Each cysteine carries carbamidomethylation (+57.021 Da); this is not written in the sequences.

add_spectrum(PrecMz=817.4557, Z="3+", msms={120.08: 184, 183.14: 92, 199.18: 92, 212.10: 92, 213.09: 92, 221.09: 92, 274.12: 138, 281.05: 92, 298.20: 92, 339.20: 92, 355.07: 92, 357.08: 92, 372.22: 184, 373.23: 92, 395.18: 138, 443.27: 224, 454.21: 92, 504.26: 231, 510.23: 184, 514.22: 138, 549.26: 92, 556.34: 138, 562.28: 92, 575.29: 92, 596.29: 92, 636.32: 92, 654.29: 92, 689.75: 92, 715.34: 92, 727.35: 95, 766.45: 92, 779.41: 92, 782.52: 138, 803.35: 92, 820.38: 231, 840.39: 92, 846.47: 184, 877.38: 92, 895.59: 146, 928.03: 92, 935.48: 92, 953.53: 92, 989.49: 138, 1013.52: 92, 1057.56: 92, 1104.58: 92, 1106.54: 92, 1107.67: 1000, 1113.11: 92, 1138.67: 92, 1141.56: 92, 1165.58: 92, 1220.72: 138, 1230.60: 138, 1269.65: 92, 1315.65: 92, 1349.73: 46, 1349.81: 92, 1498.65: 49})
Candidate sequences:
- VTM(+15.99)GVAASSPALELPDLLLLAGPAK (confidence 90%)
Modified residues: oxidation on M3
Elemental formula: C110H188N26O34S
Intensity explained: 36%
Bonds covered: 11 of 24
Measured neutral mass: 2449.345 Da
Residues the ladder does not order: V1-V5, A7-S9, P10-L12, P15-D16, G22-K25
Explained peaks:
372.22 y4
443.27 y5
504.26 b5
556.34 y6
575.29 b6
715.34 b8-18
782.52 y8
820.38 b9
895.59 y9
1107.67 y11
1230.60 b13
1349.81 y13

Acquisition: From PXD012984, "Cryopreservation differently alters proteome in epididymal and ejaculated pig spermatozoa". Organism(s): Sus scrofa domesticus. Experimental condition: material: spermatozoa. Digestion protease: trypsin. Data acquired on TripleTOF 5600.